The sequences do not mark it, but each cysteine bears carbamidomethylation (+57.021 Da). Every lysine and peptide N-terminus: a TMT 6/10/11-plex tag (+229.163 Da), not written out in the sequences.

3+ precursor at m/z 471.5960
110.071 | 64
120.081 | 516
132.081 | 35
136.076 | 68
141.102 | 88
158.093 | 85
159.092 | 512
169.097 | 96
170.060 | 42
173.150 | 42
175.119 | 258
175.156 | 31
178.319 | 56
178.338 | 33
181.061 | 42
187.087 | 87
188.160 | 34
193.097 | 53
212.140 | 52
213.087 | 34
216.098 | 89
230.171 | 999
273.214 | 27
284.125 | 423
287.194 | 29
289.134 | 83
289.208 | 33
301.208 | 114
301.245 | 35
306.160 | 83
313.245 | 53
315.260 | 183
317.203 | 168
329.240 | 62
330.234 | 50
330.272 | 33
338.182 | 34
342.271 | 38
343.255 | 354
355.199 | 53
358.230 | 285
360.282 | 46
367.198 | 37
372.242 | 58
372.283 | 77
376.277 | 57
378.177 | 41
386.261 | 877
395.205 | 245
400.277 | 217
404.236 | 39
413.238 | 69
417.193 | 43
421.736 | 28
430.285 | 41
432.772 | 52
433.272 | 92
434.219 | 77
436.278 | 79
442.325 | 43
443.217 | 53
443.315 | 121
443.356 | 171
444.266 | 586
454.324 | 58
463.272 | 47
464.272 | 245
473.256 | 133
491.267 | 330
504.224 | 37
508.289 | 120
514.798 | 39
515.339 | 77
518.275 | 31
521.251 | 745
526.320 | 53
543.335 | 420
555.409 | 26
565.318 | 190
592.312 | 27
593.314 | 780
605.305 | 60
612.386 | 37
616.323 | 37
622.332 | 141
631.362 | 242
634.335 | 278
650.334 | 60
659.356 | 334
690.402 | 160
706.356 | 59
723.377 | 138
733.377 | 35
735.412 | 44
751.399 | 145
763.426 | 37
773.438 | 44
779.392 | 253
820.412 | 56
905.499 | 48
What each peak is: [(230.171, "cleaved tag"), (444.266, "b2"), (120.081, "imm. F"), (543.335, "b3"), (491.267, "y4-17"), (175.119, "y1"), (395.205, "y3"), (690.402, "b4"), (622.332, "y5"), (723.377, "y6"), (508.289, "y4"), (158.093, "y1-17"), (515.339, "a3"), (136.076, "imm. Y"), (329.240, "b1"), (605.305, "y5-17"), (706.356, "y6-17"), (905.499, "b6"), (773.438, "b5-18"), (378.177, "y3-17"), (301.245, "a1"), (338.182, "y2")]
Peptide call: VDVFTNLGYR (confident, 99%)
PTMs: only the fixed ones | Theoretical neutral mass: 1411.7663 Da | Precursor error: -0.1 ppm | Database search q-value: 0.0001 | Observed mass: 1411.766 Da | Residues the ladder does not order: none
Another precursor seems to contribute: SFEWLSQMR, 3+, precursor 471.58. Ions: y2 306.160, y3 434.219, b2 464.272, y4 521.251, b3 593.314, y5 634.335, b4 779.392, y6 820.412

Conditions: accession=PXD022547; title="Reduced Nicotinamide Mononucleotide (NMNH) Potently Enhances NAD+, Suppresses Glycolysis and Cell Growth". Material from Homo sapiens was analysed. Experimental condition: material: cultured cells. The protein sample was treated with trypsin for digestion. The mass spectrometer used was Orbitrap Fusion Lumos, with HCD as the fragmentation method.